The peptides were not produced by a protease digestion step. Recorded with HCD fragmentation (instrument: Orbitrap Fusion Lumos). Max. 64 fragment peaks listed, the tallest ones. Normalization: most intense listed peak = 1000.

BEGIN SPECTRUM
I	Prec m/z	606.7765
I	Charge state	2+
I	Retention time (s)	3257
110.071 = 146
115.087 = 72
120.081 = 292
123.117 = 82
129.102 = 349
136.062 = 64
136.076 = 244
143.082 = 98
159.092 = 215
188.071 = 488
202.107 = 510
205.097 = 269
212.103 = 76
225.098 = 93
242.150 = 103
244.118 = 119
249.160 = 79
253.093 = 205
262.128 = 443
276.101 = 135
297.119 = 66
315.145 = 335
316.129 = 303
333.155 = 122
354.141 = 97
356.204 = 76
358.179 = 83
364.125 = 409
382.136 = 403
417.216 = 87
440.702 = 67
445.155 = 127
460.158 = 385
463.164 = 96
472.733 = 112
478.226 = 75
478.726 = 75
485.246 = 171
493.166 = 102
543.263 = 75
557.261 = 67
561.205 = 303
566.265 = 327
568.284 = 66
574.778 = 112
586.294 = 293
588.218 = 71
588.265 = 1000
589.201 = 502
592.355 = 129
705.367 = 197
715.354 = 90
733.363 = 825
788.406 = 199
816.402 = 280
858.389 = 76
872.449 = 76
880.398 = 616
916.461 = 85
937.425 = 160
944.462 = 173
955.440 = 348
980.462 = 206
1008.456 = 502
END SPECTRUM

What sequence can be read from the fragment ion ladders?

Converting the precursor at m/z 606.7765 (2+) to neutral mass gives 1211.538 Da.

b fragments, read from the N-terminus, starting with one proton (1.007):
b? 356.204: +355.197 = unidentified residues
b? 485.246: +129.042 = E
b? 586.294: +101.048 = T
b? 733.363: +147.069 = F
b? 880.398: +147.035 = M(+15.99)
b? 1008.456: +128.058 = Q
Step from the last b ion to MH+ less water: 186.08 = W

The steps fix <gap 355.197>ETFM(ox)QW, where a mass stands for residues that they leave open.

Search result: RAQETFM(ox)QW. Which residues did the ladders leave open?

- RAQ: calculated 355.197, observed 355.197
The peptide's calculated mass is 1211.539 Da.

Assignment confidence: confident, 99%
Fragment ions:
205.097 y1
333.155 y2
356.204 b3
485.246 b4
586.294 b5
733.363 b6
880.398 b7
440.702 b7++
1008.456 b8
315.145 y2-H2O
316.129 y2-NH3
463.164 y3-NH3
568.284 b5-H2O
715.354 b6-H2O
358.179 b6-H2O++
816.402 b7-CH4SO
944.462 b8-CH4SO
705.367 a6
980.462 a8
574.778 precursor-CH4SO++
120.081 imm. F
159.092 imm. W